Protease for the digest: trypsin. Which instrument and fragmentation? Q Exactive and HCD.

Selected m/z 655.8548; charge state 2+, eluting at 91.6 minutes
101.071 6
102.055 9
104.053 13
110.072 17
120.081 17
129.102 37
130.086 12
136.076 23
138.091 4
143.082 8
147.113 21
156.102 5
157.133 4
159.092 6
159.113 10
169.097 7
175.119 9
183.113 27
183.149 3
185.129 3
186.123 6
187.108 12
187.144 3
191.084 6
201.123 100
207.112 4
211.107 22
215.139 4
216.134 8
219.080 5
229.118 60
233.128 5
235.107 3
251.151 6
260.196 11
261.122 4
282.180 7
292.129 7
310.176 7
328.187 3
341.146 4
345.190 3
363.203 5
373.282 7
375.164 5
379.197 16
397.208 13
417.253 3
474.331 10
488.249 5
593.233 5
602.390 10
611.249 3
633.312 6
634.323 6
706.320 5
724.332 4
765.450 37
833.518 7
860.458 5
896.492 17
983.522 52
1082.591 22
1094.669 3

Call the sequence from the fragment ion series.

For the precursor at m/z 655.8548 in charge state 2+, the neutral mass is 1309.695 Da.

y series | from C-terminus | start H2O + H+ (19.018):
y1 147.113: +128.095 = K
y2 260.196: +113.083 = L/I
y3 373.282: +113.086 = L/I
y4 474.331: +101.049 = T
y5 602.390: +128.059 = Q
y6 765.450: +163.060 = Y
y7 896.492: +131.042 = M
y8 983.522: +87.030 = S
y9 1082.591: +99.069 = V
From the last y ion to the whole peptide (MH+): 228.11 = perhaps D + L/I, or E + V, or M + P (order unknown)

Stepping through the b ions from the N-terminus, beginning from a proton (1.007):
b2 229.118: +228.111 = perhaps D + L/I, or E + V, or M + P (order unknown)
b3 328.187: +99.069 = V

Together the steps give [gap 228.111]VSMYQTLLK, with each open stretch written as its mass. Read L as L or I.

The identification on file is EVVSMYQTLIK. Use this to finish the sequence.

EV accounts for the 228.111 gap (calc. 228.111).
Calculated mass 1309.695 Da; observed 1309.695 Da.

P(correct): 99%
Peak annotations: [(147.113, "y1"), (260.196, "y2"), (373.282, "y3"), (474.331, "y4"), (602.390, "y5"), (765.450, "y6"), (896.492, "y7"), (983.522, "y8"), (1082.591, "y9"), (229.118, "b2"), (328.187, "b3"), (129.102, "y1-H2O"), (130.086, "y1-NH3"), (211.107, "b2-H2O"), (310.176, "b3-H2O"), (397.208, "b4-H2O"), (102.055, "a1"), (201.123, "a2"), (159.113, "int VS-CO"), (169.097, "int VS-H2O"), (187.108, "int VS"), (187.144, "int TL-CO"), (191.084, "int SM-CO"), (215.139, "int TL"), (219.080, "int SM"), (292.129, "int YQ"), (101.071, "immonium Q"), (104.053, "immonium M"), (136.076, "immonium Y")]